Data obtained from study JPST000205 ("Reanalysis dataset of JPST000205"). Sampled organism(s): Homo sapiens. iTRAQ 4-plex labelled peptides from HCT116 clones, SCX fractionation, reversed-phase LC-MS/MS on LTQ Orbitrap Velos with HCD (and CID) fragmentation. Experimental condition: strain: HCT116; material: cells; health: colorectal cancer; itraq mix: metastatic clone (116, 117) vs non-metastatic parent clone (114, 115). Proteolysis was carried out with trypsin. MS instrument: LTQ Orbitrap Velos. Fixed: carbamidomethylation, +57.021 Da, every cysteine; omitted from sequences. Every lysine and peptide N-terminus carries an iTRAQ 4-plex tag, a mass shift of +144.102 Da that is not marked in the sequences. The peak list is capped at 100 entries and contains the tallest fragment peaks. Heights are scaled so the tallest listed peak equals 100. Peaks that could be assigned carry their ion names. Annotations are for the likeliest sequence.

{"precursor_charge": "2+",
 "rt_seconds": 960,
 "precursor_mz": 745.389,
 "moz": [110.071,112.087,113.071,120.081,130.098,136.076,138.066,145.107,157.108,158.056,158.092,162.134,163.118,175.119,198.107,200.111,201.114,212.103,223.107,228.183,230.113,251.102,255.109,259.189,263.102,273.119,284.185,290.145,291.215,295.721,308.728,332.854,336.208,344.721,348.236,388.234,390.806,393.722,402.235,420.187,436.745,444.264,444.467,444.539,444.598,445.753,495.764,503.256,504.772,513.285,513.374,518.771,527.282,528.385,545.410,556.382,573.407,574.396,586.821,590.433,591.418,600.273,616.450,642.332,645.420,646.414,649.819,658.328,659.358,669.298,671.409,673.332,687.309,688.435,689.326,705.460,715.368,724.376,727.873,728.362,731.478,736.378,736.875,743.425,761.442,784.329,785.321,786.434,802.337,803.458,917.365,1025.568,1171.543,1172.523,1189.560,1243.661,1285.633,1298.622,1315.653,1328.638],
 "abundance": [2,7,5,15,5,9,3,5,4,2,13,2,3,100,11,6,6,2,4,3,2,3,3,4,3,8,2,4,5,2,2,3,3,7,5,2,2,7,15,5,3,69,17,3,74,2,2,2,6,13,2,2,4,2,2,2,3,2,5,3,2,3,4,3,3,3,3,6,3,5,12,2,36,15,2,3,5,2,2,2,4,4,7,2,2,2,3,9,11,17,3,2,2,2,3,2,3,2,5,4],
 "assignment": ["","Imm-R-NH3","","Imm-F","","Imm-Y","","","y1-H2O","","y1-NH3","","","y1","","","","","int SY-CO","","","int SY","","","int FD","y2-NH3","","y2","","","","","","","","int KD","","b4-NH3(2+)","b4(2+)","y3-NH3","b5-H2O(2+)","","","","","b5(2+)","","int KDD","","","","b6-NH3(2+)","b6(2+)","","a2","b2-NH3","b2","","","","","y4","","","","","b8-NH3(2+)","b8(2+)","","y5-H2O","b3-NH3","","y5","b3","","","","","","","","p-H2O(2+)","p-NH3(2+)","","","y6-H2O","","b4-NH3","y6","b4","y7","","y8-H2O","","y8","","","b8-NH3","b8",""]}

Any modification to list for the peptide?
No, nothing to report.

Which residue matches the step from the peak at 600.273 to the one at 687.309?
Taking the difference yields 87.036, in agreement with serine (S), residue mass 87.032.

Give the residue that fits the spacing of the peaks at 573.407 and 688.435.
Here the gap is 115.028, a match for aspartate (D) with its residue mass of 115.027.

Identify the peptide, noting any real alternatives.
RKDDSYFDR
ID confidence: 0.99

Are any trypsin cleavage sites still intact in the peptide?
2, located after R1 and K2.

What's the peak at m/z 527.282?
That peak, m/z 527.282, is b6(2+): the first 6 residues (RKDDSY), charge 2+.